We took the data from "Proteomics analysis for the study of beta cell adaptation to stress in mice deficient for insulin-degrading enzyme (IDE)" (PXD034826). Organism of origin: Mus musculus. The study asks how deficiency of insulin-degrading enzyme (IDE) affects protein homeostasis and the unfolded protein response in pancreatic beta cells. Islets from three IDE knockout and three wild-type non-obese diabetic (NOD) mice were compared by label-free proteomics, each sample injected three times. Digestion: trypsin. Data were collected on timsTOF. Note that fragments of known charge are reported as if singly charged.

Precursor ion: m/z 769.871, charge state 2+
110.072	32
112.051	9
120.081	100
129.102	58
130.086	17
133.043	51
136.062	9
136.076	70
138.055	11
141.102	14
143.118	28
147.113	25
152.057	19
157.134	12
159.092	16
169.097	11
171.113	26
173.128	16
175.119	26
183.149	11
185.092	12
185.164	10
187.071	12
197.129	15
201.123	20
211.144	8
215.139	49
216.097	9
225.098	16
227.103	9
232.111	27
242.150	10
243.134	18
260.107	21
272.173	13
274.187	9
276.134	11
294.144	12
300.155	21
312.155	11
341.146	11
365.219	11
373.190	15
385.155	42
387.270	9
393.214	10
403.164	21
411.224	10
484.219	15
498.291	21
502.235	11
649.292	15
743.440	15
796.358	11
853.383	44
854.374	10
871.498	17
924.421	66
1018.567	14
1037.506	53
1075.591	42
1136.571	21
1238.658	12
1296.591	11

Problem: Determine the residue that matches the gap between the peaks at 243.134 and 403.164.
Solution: A gap of 160.030 fits cysteine (C) with carbamidomethylation, residue mass 160.031.

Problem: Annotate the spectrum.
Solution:
mz,ion
147.113,y1 +K
649.292,y5
796.358,y6 +F
853.383,y7 +G
924.421,y8 +A
1037.506,y9 +L
1136.571,y10 +V
1296.591,y11 +C(cam)
243.134,b2 +EI
403.164,b3 +C(cam)
502.235,b4 +V
129.102,y1-H2O
130.086,y1-NH3
385.155,b3-H2O
484.219,b4-H2O
215.139,a2
242.150,internal LAG
276.134,internal AGF
373.190,internal IC(cam)V
120.081,immonium F
133.043,immonium C(cam)

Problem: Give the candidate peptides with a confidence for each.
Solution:
- EIC(cam)VLAGFC(cam)NEVK - 99%

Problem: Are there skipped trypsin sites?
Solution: No missed sites.

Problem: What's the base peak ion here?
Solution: It is immonium F at m/z 120.081: the immonium ion of phenylalanine.

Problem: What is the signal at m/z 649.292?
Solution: The signal at m/z 649.292 corresponds to y5, namely the last 5 residues (CNEVK), charge 1+.